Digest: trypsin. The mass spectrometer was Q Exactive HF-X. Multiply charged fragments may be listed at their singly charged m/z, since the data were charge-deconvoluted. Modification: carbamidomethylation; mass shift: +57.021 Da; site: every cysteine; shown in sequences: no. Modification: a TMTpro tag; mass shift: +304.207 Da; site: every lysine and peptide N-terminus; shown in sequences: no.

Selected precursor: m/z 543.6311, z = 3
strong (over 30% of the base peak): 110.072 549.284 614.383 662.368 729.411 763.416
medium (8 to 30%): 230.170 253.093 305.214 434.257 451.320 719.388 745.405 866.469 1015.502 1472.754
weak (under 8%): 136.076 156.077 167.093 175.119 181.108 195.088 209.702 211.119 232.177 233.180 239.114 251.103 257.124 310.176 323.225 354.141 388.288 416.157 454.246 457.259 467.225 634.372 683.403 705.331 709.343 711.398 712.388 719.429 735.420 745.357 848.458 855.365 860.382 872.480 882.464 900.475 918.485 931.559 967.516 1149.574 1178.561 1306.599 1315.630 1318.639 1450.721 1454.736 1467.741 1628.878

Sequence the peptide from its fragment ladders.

The precursor sits at m/z 543.6311 with charge 3+, so the neutral mass is 1627.871 Da.

y series, read from the C-terminus, starting from water plus a proton (19.018):
y1 451.320: +432.302 = K(+304.21)
y2 614.383: +163.063 = Y
y3 729.411: +115.028 = possibly D
y4 866.469: +137.058 = H
y5 967.516: +101.047 = T
MH+ minus the last y ion: 661.36 = residues not identified by this step

b ions, from the N-terminus, starting at a proton (1.007):
b1 434.257: +433.250 = E with the terminal +304.21
b2 549.284: +115.027 = D
b3 662.368: +113.084 = L/I
b4 763.416: +101.048 = T
b5 900.475: +137.059 = H
b6 1015.502: +115.027 = possibly D
b7 1178.561: +163.059 = Y
Difference between MH+ less water and the last b ion: 432.31 = K(+304.21)

So far the sequence reads EDLTH[115.027 Da]YK, with masses in place of the unread parts. Any L could be I.

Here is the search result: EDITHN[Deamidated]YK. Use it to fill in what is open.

The gap of 115.027 is N[Deamidated], calculated 115.027.
Total: 1627.870 Da calculated, 1627.871 Da from the precursor.

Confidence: 99%
Peak labels: y1 (451.320) | y2 (614.383) | y3 (729.411) | y4 (866.469) | y5 (967.516) | b1 (434.257) | b2 (549.284) | b3 (662.368) | b4 (763.416) | b5 (900.475) | b6 (1015.502) | b7 (1178.561) | y3-H2O (711.398) | y3-NH3 (712.388) | y4-H2O (848.458) | b4-H2O (745.405) | b5-H2O (882.464) | a3 (634.372) | a4 (735.420) | a5 (872.480) | prec (1628.878) | int(TH-CO) (211.119) | int(TH) (239.114) | int(HN[Deamidated]) (253.093) | int(THN[Deamidated]) (354.141) | int(HN[Deamidated]Y) (416.157) | int(DITH) (467.225) | imm H (110.072) | imm Y (136.076) | tag ion (305.214)